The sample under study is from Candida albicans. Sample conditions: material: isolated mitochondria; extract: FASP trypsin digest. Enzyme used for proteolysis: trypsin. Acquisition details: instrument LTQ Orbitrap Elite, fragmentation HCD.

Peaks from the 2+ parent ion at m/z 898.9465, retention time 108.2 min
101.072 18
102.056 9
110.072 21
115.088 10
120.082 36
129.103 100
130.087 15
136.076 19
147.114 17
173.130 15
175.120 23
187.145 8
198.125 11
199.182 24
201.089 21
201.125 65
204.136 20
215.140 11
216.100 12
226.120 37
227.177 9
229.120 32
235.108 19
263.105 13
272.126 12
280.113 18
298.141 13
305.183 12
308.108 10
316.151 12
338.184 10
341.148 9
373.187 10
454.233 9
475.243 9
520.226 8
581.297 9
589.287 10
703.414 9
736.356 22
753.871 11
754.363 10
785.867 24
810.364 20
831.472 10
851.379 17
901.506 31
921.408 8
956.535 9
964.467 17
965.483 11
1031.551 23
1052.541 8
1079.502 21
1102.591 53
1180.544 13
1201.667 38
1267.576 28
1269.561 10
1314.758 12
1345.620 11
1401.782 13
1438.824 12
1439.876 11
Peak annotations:
Imm-Q	101.07
Imm-E	102.06
Imm-F	120.08
y1-18	129.10
y1-17	130.09
y1	147.11
a2	199.18
y2	204.14
b2	227.18
y3	305.18
y5	581.30
y14-64(2+)	753.87
y14(2+)	785.87
y8	810.36
y9-17	921.41
y11-18	1180.54
y12	1345.62
Match: IIPQFM(ox)LQGGDFETGK [90%]
Mods: oxidation on M6
Calculated monoisotopic mass: 1795.8815 Da
Precursor error: -1.7 ppm
Share of listed intensity explained: 31%
Backbone bonds with an ion: 7 of 15
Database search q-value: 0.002